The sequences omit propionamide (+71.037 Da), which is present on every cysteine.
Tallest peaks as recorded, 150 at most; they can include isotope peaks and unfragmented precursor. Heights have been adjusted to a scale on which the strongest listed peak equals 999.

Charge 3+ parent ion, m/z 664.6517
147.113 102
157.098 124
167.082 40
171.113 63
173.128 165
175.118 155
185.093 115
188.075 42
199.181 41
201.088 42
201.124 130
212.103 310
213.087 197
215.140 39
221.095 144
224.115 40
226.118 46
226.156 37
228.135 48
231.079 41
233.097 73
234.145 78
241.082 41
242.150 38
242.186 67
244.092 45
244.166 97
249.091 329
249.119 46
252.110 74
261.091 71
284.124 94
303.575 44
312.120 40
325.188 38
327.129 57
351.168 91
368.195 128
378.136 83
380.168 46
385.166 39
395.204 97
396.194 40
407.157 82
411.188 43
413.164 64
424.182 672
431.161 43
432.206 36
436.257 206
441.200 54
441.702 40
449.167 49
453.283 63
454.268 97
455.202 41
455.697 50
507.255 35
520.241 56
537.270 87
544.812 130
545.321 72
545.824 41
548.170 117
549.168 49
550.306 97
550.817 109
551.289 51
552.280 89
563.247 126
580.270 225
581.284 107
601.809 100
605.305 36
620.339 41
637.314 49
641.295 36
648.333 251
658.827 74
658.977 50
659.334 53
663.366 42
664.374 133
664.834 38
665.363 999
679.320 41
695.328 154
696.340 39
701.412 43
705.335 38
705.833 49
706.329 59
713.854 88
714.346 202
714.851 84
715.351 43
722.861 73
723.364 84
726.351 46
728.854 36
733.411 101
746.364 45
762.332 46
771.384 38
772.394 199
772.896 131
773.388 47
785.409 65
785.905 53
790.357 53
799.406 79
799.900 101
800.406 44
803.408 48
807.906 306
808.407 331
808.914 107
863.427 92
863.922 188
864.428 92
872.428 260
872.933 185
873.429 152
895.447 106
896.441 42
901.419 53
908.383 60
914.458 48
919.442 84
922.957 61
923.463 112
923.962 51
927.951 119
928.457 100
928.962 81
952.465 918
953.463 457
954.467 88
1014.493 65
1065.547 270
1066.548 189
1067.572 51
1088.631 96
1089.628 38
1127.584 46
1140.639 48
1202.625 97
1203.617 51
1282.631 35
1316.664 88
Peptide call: M[Oxidation]TEAVQNHIGSLNWGYR 0.99
Modifications: oxidation on M1
Calculated mass: 1990.9319 Da
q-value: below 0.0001
From protein: Thioredoxin reductase 1, cytoplasmic (TXNRD1, O62768)
Position in protein: 101-117
Observed mass: 1990.933 Da
Order taken from the database: G15-Y16
Explained peaks: 175.118 y(1), 395.204 y(3), 581.284 y(4), 695.328 y(5), 808.407 y(6), 895.447 y(7), 952.465 y(8), 1065.547 y(9), 1202.625 y(10), 601.809 y(10)++, 1316.664 y(11), 658.827 y(11)++, 722.861 y(12)++, 772.394 y(13)++, 807.906 y(14)++, 872.428 y(15)++, 922.957 y(16)++, 249.091 b(2), 378.136 b(3), 449.167 b(4), 706.329 b(13)++, 396.194 y(6)-NH3++, 713.854 y(12)-H2O++, 714.346 y(12)-NH3++, 799.406 y(14)-NH3++, 863.427 y(15)-H2O++, 863.922 y(15)-NH3++, 914.458 y(16)-NH3++, 185.093 b(2)-CH4SO, 231.079 b(2)-H2O, 431.161 b(4)-H2O, 455.202 b(8)-H2O++, 455.697 b(8)-NH3++, 790.357 b(14)-H2O++, 221.095 a(2), 658.977 p-NH3+++, 171.113 int(AV), 173.128 int(SL-CO), 201.088 int(EA), 201.124 int(SL), 224.115 int(NH-CO), 228.135 int(VQ), 252.110 int(NH), 380.168 int(QNH), 659.334 y(11)++ M+1, 714.851 y(12)-NH3++ M+1, 715.351 y(12)-NH3++ M+2, 723.364 y(12)++ M+1, 772.896 y(13)++ M+1, 864.428 y(15)-NH3++ M+1, 872.933 y(15)++ M+1, 873.429 y(15)++ M+2, 923.463 y(16)++ M+1, 923.962 y(16)++ M+2, 953.463 y(8) M+1, 954.467 y(8) M+2, 1066.548 y(9) M+1

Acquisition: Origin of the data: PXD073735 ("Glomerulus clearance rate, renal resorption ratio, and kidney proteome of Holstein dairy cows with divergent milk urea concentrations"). organism=Bos taurus. Conditions of this sample: strain: German Holstein; material: kidney cortex and medulla; medium: total mixed ration, 15% crude protein. Protein digestion was performed with trypsin. Spectra were acquired on Q Exactive HF.